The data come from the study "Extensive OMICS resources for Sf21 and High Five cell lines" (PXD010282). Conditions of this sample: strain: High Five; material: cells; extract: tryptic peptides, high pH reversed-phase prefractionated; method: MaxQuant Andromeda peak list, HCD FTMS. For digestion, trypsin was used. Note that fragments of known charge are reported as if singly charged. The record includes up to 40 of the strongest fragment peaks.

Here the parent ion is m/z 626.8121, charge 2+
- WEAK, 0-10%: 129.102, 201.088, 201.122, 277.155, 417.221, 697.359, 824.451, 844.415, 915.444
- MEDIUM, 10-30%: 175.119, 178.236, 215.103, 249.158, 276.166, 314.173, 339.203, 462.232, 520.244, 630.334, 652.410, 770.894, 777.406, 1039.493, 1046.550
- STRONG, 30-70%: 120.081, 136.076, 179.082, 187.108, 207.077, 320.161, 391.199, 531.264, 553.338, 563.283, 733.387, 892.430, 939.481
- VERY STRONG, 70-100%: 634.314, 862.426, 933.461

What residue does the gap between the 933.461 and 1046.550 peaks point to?
Difference 113.089, in line with leucine or isoleucine (L/I) (residue mass 113.084).

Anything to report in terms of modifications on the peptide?
Reportable modification: yes; carbamylation on the N-terminus.

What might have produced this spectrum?
(carb)-YLAEVATGETR
Estimated confidence: 90%

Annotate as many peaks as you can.
136.08 imm. Y | 175.12 y1 | 179.08 a1 | 201.09 int(AE) | 207.08 b1 | 276.17 y2 | 314.17 int(LAE) | 320.16 b2 | 391.20 b3 | 462.23 y4 | 520.24 b4 | 563.28 y5 | 634.31 y6 | 733.39 y7 | 844.42 y8-H2O | 862.43 y8 | 915.44 y9-H2O | 933.46 y9 | 1046.55 y10

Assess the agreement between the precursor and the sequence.
The calculated value is m/z 626.8120, and the resulting error is +0.1 ppm.

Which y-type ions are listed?
y1, y2, y4, y5, y6, y7, y8, y9 and y10.

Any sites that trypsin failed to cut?
No, none.

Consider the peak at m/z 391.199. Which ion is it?
The signal at m/z 391.199 corresponds to b3, namely the first 3 residues (YLA), charge 1+.